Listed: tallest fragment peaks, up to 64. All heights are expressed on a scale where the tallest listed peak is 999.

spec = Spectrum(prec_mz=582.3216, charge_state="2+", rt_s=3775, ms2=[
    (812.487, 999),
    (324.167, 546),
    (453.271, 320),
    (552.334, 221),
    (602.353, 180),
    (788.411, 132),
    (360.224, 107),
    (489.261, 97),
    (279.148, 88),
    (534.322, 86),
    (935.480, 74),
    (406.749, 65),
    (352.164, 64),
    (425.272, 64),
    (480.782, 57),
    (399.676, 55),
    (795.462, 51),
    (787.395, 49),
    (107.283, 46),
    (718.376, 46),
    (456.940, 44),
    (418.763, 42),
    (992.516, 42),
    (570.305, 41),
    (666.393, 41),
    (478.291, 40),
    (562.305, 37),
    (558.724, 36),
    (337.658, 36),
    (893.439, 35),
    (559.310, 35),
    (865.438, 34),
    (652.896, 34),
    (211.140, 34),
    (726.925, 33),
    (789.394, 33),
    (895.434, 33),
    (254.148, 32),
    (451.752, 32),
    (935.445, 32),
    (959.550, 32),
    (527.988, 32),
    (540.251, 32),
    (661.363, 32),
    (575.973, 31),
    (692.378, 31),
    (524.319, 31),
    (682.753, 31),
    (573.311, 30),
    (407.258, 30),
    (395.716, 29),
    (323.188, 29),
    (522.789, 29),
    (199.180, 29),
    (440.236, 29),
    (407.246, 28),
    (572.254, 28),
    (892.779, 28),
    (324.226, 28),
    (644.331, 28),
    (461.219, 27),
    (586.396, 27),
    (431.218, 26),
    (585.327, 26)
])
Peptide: [Carbamidomethyl]-FFPLIEVNK
Confidence: fairly confident, 85%
Modifications: carbamidomethylation on the N-terminus | Chemical formula: C57H86N12O14 | Precursor mass error: -8.6 ppm | Explained intensity: 54% | Cleavages seen: 5 of 8 | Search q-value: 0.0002 | Protein match: Replication protein A 70 kDa DNA-binding subunit (RPA1, P27694) | Protein positions: 245-253 | Taxon: Homo sapiens | Measured neutral mass: 1162.629 Da
Fragment annotation: {"y7": 812.487, "a2": 324.167, "internal PLIE": 453.271, "y5": 602.353, "y3": 360.224, "y4": 489.261, "y7 2+": 406.749, "b2": 352.164, "y7-NH3": 795.462, "b4": 562.305, "y8": 959.550, "precursor-H2O 2+": 573.311, "internal PLI": 324.226, "y5-NH3": 585.327}

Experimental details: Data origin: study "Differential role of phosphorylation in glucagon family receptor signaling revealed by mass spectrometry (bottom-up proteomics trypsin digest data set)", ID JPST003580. The sample originates from Homo sapiens. Conditions of this sample: strain: FreeStyle 293-F; material: cells; treatment: biotinylated GCGR agonist; dose: 1 µM; time: 10 min. Protease: trypsin.